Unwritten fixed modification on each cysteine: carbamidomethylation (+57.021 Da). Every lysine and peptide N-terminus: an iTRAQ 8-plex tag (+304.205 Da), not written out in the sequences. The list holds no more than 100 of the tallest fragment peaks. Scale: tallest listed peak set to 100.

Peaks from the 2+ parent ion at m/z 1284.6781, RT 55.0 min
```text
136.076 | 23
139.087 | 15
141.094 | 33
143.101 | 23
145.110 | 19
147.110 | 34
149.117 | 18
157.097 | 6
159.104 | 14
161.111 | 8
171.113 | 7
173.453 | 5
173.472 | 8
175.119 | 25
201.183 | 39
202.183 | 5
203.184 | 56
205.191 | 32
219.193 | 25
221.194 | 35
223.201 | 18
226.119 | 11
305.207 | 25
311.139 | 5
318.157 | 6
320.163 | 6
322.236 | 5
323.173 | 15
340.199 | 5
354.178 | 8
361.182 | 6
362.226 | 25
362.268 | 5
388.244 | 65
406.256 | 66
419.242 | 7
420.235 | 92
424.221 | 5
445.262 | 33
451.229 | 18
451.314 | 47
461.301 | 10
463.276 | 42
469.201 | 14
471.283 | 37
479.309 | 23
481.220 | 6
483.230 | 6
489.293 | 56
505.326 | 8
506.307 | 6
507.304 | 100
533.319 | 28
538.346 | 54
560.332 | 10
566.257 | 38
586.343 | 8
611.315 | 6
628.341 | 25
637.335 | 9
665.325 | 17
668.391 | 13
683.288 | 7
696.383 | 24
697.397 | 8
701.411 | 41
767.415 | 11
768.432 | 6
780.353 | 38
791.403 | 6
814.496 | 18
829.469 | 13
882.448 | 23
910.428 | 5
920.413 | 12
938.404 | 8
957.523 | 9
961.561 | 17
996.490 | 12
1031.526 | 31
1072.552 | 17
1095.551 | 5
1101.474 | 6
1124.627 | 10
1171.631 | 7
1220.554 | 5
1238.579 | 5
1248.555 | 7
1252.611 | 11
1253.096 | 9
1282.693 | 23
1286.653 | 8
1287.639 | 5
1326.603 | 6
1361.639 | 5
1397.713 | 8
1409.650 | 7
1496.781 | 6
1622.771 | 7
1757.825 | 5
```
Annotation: b2 = 507.304, b1 = 406.256, b2-H2O = 489.293, y2 = 538.346, y1 = 451.314, b4 = 701.411, internal PPQQD = 566.257, y15++ = 1031.526, Imm-Y = 136.076, y8 = 1282.693, a2 = 479.309, y4 = 814.496, internal PPQQ = 451.229, internal PPQQDV = 665.325, b7 = 1072.552, y5 = 961.561, internal PQQD = 469.201, b5 = 829.469, y6 = 1124.627, b6 = 957.523, b9 = 1286.653, y9 = 1397.713, b3-H2O = 586.343, internal PQQ = 354.178, b8 = 1171.631, y10 = 1496.781, internal YFL = 424.221
Top candidate: TTPPQQDVDGTYFLYSK
Confidence: secure
Competing matches: none found
Formula: C103[13C]14H178N26[15N]2O36
Monoisotopic mass: 2567.3369 Da
Precursor error: +1.9 ppm
Backbone bonds with an ion: 13 of 16
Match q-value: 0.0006
Order not fixed by the main ion series: G10-T11, L14-Y15

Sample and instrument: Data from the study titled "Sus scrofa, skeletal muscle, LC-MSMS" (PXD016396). The sample was sourced from Sus scrofa domesticus. Conditions of this sample: run type: fraction series; strain: Duroc x Landrace x Large White crossbred; material: longissimus dorsi skeletal muscle; multiplexed diets: control (1.31% lysine), lysine deficiency (0.83% lysine), lysine rescue, pooled reference; fraction: 14. Proteins were cut into peptides with trypsin. The measurements used Orbitrap Fusion as the mass spectrometer and HCD for fragmentation.